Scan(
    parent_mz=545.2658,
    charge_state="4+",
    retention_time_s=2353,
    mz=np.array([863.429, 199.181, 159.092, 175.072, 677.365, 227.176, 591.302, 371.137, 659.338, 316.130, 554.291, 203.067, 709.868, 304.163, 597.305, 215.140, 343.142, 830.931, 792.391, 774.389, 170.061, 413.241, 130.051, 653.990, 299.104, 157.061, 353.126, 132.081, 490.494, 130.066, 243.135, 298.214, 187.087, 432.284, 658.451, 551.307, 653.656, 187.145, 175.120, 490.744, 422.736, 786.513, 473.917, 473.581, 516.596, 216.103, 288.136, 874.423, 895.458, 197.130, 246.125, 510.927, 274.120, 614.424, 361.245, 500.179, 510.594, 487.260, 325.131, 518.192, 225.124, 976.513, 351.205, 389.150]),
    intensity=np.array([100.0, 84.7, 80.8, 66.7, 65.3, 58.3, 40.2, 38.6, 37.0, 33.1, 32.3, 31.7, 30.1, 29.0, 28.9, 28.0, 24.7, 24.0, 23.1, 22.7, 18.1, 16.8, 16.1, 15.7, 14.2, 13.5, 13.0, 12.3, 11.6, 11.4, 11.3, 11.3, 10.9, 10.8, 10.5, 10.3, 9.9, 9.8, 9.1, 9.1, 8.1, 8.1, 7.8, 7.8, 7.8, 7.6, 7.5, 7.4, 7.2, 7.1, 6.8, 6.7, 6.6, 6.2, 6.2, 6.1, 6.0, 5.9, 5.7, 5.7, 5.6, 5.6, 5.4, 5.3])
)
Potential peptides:
1. DSWELETSEKEALAREER	high, 99%
Modifications: none
Elemental formula: C91H144N26O36
Calculated mass: 2177.0237 Da
Backbone bonds with an ion: 11 of 17
Source protein: FK506-binding protein-like (FKBPL, Q9UIM3)
Species: Homo sapiens
Observed mass: 2177.034 Da
Peak assignments: {"159.09": "W immonium", "175.07": "a2", "175.12": "y1", "203.07": "b2", "304.16": "y2", "371.14": "b3-H2O", "389.15": "b3", "422.74": "y7^2+", "473.58": "y12^3+", "473.92": "y12^3+ iso1", "487.26": "y8^2+", "500.18": "b4-H2O", "516.60": "y13^3+", "518.19": "b4", "551.31": "y9^2+", "554.29": "y14^3+", "597.31": "y15^3+", "659.34": "y11^2+", "709.87": "y12^2+", "774.39": "y13^2+", "830.93": "y14^2+", "895.46": "y15^2+"}

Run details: The sample was obtained from Homo sapiens. The enzyme used for digestion was trypsin. Spectra were acquired by HCD fragmentation.